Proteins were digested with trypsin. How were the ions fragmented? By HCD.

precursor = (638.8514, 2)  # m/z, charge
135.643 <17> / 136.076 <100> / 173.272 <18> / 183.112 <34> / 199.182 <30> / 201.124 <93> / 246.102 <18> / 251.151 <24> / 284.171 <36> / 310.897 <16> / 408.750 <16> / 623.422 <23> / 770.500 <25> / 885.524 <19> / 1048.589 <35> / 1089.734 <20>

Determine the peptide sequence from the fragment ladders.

Precursor neutral mass is 1275.688 Da (m/z 638.8514, charge state 2+).

The y-ion series, read from the C-terminus, with a start of 19.018 (water plus a proton):
y2 284.171: +265.153 = a mass that would fit H + K
y(n) 623.422: +339.251 = an unread stretch
y(n) 770.500: +147.078 = F
y(n) 885.524: +115.024 = D
y(n) 1048.589: +163.065 = Y
Gap from the last y ion to MH+: 228.11 = a mass that would fit D + L/I, or E + V, or M + P

From these steps alone: [228.11]YDF[339.251][265.153].

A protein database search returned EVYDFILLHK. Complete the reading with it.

EV weighs 228.111, for the gap of 228.11.
ILL weighs 339.252, for the gap of 339.251.
HK weighs 265.154, for the gap of 265.153.
Its calculated mass is 1275.686 Da, and the precursor gives 1275.688.

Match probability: 0.99
Fragment assignments: 136.076 = immonium Y; 201.124 = a(2); 284.171 = y(2); 1048.589 = y(8); 770.500 = y(6); 251.151 = internal LH; 623.422 = y(5); 885.524 = y(7)